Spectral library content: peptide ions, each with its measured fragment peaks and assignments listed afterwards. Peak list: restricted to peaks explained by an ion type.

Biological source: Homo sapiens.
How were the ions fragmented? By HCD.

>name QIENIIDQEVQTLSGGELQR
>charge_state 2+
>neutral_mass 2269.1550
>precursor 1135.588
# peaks
175.12 23 y_1
214.15 23 a_2
225.12 16 b_2-NH3
226.08 15 internal-EN-H2O
242.15 20 b_2
244.09 25 internal-EN
357.17 29 internal-IEN
416.26 24 y_3
467.22 15 b_4-H2O
468.21 43 b_4-NH3
485.23 29 b_4
580.31 20 b_5-H2O
581.29 90 b_5-NH3
598.32 38 b_5
602.32 9 y_5
659.35 55 y_6
694.38 18 b_6-NH3
746.38 98 y_7
960.51 53 y_9
1066.50 17 b_9-NH3
1088.57 77 y_10
1187.64 51 y_11
1316.68 42 y_12
1427.70 17 y_13-NH3
1444.74 43 y_13
1507.75 21 b_13-NH3
1542.73 17 y_14-NH3
1559.76 100 y_14
1672.84 88 y_15
END
Est. probability: 0.99